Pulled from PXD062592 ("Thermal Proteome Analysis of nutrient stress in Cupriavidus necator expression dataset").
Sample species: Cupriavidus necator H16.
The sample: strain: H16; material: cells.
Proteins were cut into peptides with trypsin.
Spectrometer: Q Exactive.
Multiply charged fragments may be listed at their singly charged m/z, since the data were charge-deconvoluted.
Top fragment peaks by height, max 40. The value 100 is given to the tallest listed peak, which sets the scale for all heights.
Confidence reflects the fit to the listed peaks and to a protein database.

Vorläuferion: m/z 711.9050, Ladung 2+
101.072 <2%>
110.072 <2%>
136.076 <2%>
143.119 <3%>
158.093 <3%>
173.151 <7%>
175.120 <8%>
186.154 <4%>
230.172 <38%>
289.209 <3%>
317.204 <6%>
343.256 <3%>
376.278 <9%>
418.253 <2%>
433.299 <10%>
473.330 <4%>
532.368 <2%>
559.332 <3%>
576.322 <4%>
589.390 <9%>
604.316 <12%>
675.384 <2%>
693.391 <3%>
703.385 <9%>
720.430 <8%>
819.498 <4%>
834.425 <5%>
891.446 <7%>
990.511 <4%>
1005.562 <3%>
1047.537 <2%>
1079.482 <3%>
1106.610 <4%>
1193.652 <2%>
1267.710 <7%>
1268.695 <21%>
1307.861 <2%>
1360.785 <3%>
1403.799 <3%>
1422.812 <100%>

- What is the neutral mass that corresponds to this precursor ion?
  The m/z less the proton mass (1.00728), all multiplied by 2, is 1421.795 Da.

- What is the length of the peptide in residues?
  A total of 10 residues.

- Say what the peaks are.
  230.172 tag ion
289.209 a1
317.204 b1
376.278 y1
418.253 b2
433.299 y2
532.368 y3
576.322 a4
589.390 y4
604.316 b4
703.385 b5
720.430 y5
819.498 y6
834.425 b6
891.446 b7
990.511 b8
1005.562 y8
1047.537 b9
1106.610 y9
1422.812 precursor

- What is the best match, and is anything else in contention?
  [+229.1629]-STGEVMGVGK[+229.1629] 0.99

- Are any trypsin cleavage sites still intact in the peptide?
  The peptide contains none.

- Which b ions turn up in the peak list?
  b1, b2, b4, b5, b6, b7, b8 and b9.

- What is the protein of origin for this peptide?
  Carbamoyl phosphate synthase large chain (carB2, Q0K8Y0), residues 921 to 930.